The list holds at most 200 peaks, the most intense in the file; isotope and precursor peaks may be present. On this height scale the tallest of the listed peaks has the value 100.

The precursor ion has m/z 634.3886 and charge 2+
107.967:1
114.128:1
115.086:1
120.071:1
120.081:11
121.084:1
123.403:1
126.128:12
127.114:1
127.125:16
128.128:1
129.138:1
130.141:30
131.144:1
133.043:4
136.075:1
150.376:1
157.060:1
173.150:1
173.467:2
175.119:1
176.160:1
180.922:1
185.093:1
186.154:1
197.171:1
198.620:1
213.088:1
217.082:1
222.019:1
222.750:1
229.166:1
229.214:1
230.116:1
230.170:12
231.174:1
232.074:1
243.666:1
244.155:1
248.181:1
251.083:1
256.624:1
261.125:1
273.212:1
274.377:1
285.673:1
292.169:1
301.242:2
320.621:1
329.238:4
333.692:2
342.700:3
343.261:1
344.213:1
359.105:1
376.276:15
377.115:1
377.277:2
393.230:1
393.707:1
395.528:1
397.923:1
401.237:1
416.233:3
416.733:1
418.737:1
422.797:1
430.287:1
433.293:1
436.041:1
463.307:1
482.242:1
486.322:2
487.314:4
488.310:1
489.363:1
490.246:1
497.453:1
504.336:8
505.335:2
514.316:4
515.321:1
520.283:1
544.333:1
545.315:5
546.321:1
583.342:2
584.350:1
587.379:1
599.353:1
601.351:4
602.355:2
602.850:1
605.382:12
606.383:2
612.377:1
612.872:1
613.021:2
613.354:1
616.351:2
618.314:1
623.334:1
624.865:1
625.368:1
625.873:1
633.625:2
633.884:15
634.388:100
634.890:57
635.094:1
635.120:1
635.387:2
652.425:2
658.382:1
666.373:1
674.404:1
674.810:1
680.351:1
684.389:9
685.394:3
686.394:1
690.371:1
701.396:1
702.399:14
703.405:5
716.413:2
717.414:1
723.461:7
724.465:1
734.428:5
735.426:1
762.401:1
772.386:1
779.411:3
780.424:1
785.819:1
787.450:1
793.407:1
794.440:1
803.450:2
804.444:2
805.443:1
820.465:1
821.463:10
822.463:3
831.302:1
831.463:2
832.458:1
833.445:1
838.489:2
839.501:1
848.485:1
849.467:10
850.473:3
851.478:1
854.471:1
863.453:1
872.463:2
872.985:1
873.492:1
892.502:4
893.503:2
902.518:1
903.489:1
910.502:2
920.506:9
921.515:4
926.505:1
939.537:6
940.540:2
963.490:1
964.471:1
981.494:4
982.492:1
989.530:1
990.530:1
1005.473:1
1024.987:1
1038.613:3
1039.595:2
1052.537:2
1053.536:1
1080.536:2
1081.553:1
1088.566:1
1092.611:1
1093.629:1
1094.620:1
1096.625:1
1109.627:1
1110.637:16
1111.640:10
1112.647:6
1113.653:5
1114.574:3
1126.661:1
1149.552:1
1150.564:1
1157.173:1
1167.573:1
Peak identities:
ion	m/z
reporter	126.13
reporter	127.13
reporter	128.13
reporter	129.14
reporter	130.14
reporter	131.14
imm Y	136.08
whole tag	230.17
whole tag 13C	231.17
a1	301.24
b1	329.24
y1	376.28
y1 13C	377.28
b2	430.29
y2	489.36
b3	545.32
b3 13C	546.32
b4	616.35
parent^2	634.39
parent^2 13C	634.89
parent^2 13C2	635.39
y3	652.43
y4	723.46
y4 13C	724.47
b5	779.41
y5-NH3	821.46
y5-NH3 13C	822.46
y5	838.49
b6	892.50
b6 13C	893.50
y6	939.54
y6 13C	940.54
Putative peptide: [TMT6plex]-VTDAYLK[TMT6plex], confident
Theoretical neutral mass: 1266.7589 Da
Precursor mass error: +2.9 ppm
Matched intensity: 51%
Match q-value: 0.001
Neutral mass: 1266.763 Da

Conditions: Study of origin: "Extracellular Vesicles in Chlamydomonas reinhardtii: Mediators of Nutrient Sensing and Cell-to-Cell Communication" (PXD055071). Sample: Chlamydomonas reinhardtii. The sample: material: extracellular vesicles from culture medium. Digestion enzyme: trypsin. The peptide ions were fragmented by HCD; the mass spectrometer was Orbitrap Fusion.